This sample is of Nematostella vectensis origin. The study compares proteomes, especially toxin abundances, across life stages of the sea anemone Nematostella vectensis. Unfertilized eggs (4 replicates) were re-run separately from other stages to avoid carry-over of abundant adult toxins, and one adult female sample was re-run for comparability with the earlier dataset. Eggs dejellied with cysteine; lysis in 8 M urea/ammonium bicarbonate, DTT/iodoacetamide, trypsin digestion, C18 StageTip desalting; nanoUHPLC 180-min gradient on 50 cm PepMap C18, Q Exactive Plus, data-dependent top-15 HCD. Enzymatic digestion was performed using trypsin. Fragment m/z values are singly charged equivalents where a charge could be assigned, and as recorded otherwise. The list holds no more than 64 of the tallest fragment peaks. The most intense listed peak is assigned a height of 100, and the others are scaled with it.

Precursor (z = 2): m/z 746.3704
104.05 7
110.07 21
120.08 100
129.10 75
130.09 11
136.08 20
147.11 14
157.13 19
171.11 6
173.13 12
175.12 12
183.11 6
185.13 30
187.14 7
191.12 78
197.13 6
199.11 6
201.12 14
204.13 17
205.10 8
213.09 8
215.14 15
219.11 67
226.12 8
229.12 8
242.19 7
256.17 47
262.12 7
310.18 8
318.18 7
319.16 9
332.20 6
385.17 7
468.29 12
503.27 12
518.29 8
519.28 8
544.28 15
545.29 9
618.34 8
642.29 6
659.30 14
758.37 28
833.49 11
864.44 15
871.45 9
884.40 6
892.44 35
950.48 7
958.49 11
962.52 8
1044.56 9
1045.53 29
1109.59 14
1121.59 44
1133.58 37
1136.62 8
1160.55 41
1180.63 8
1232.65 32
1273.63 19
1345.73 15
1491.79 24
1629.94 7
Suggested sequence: AFLDSSIVDSFYK (secure)
Modified residues: none
Theoretical neutral mass: 1490.7293 Da
Error: -2.1 ppm
Intensity explained: 46%
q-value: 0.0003
Taxon: Nematostella vectensis
Measured neutral mass: 1490.726 Da
Order not fixed by the main ion series: A1-F2, S10-F11
Labelled peaks:
- 120.08: immonium F
- 129.10: y1-H2O
- 130.09: y1-NH3
- 136.08: immonium Y
- 147.11: y1
- 191.12: a2
- 219.11: b2
- 310.18: y2
- 332.20: b3
- 544.28: y4
- 659.30: y5
- 758.37: y6
- 871.45: y7
- 958.49: y8
- 1045.53: y9
- 1160.55: y10
- 1273.63: y11